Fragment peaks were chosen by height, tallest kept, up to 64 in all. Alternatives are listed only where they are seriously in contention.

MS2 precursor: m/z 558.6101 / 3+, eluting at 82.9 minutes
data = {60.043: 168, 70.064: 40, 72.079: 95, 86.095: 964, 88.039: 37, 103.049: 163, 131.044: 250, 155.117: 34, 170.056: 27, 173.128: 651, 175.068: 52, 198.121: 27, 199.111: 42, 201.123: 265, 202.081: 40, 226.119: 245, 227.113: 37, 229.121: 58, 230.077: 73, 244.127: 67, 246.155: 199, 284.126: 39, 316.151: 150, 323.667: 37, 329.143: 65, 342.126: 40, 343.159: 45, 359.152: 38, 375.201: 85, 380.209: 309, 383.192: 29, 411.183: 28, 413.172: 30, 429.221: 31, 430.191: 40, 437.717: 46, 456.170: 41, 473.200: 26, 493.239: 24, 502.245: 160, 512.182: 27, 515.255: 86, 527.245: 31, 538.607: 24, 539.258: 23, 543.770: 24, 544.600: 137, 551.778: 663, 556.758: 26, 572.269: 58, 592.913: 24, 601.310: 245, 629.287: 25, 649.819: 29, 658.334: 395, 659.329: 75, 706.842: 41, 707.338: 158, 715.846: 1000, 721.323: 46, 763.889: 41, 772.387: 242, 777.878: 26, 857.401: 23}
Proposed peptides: {"(+43.01)-SLDNVVEDIRDEAR": "fairly confident"}
Formula: C67H112N22O28
Mass error: +4.1 ppm
Backbone bonds with an ion: 11 of 13
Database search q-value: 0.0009
From protein: A-type ATP synthase subunit E (atpE, I3R1C8)
Residues: 2-15
Protein's organism: Haloferax mediterranei
Observed mass: 1672.808 Da
Order not fixed by the main ion series: R10-D11, A13-R14
Peak identities: [(246.16, "y2"), (375.20, "y3"), (323.67, "y5++"), (380.21, "y6++"), (437.72, "y7++"), (502.25, "y8++"), (551.78, "y9++"), (601.31, "y10++"), (658.33, "y11++"), (715.85, "y12++"), (772.39, "y13++"), (131.04, "b1"), (244.13, "b2"), (359.15, "b3"), (473.20, "b4"), (572.27, "b5"), (857.40, "y7-NH3"), (493.24, "y8-H2O++"), (649.82, "y11-NH3++"), (706.84, "y12-H2O++"), (707.34, "y12-NH3++"), (763.89, "y13-NH3++"), (226.12, "b2-H2O"), (456.17, "b4-NH3"), (103.05, "a1"), (202.08, "DN-CO internal"), (230.08, "DN internal"), (329.14, "DNV internal"), (343.16, "LDN internal"), (72.08, "immonium V"), (86.10, "immonium L/I"), (88.04, "immonium D")]

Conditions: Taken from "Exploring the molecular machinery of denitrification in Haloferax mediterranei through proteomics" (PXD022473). The specimen is from Haloferax mediterranei ATCC 33500. Sample conditions: strain: R-4 (ATCC 33500); material: membrane fraction (detergent micelles); genotype: wild type; treatment: anaerobic with 50 mM nitrate (denitrifying); time: 6 days anaerobic incubation; medium: 20% salt water with 0.5% yeast extract; extract: Triton X-100 solubilised membrane proteins; method: reversed-phase peptide LC, positive ESI QTOF, Auto MS/MS. Digestion of the proteins employed trypsin. The experiment used CID for fragmentation.